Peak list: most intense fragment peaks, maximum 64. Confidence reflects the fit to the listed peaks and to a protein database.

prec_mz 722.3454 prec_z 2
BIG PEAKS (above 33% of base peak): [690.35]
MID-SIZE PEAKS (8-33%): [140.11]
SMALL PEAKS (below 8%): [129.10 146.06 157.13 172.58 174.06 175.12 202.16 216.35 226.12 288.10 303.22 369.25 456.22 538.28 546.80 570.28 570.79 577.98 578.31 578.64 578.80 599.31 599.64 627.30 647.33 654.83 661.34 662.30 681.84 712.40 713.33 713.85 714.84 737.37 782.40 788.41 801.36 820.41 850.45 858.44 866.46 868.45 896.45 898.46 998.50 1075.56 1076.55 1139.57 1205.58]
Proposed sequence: (ac)-MNPQIRNPM(ox)ER
Match probability: 0.90
Modified residues: acetylation on the N-terminus and oxidation on M9
Molecular formula: C58H98N20O19S2
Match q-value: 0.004
Residues whose order the peaks leave open: P3-R6, P8-E10
Fragment matches:
y1	175.12
y5	662.30
y9(2+)	578.80
b1	174.06
b2	288.10
b6	782.40
b7	896.45
y6-NH3	801.36
y9-NH3	1139.57
y9-CH4SO(2+)	546.80
y9-NH3(2+)	570.28
y10-NH3(2+)	627.30
b10-CH4SO	1205.58
a1	146.06
a7	868.45
p-CH4SO(2+)	690.35
p-H2O(2+)	713.33

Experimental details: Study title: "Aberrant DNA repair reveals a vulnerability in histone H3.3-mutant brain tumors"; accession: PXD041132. Sample origin: Homo sapiens. Experimental condition: strain: U2OS; material: cells (histone gel bands from total extract). Enzymatic digestion was performed using trypsin. Fragmentation was carried out by HCD, with Q Exactive HF as the instrument.